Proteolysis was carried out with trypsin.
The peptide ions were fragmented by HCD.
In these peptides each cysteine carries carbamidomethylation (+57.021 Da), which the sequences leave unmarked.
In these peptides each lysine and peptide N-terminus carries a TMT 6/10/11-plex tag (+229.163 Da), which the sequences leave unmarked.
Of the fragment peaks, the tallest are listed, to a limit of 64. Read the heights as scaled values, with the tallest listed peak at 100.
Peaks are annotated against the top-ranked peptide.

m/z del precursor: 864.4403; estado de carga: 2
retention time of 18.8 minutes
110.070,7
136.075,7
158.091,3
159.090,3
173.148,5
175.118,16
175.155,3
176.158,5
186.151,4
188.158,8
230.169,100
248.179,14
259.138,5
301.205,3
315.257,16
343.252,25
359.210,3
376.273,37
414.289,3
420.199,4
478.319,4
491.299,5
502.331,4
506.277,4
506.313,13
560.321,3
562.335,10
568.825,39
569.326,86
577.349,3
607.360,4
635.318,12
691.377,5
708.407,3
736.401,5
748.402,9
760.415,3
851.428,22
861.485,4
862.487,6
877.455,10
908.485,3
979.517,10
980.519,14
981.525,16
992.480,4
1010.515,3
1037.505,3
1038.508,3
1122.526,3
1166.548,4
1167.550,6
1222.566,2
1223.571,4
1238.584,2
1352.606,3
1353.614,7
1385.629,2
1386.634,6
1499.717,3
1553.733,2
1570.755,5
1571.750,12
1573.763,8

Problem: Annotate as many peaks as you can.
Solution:
| m/z | ion |
|---|---|
| 136.075 | immonium Y |
| 159.090 | immonium W |
| 230.169 | intact tag |
| 315.257 | a1 |
| 343.252 | b1 |
| 376.273 | y1 |
| 478.319 | a2 |
| 491.299 | y2 |
| 506.313 | b2 |
| 562.335 | y3 |
| 607.360 | b3 |
| 691.377 | y4 |
| 708.407 | a4 |
| 736.401 | b4 |
| 851.428 | b5 |
| 877.455 | y5 |
| 992.480 | y6 |
| 1037.505 | b6 |
| 1038.508 | b6 13C |
| 1166.548 | b7 |
| 1222.566 | y8 |
| 1352.606 | b9 |
| 1385.629 | y9 |

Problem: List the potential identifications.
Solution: LYTEDWEADK
Estimated probability: 0.99

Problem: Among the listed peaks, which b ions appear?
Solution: b1, b2, b3, b4, b5, b6, b7 and b9.

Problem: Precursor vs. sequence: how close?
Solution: The calculated m/z equals 864.4483; accordingly, the error equals -9.2 ppm.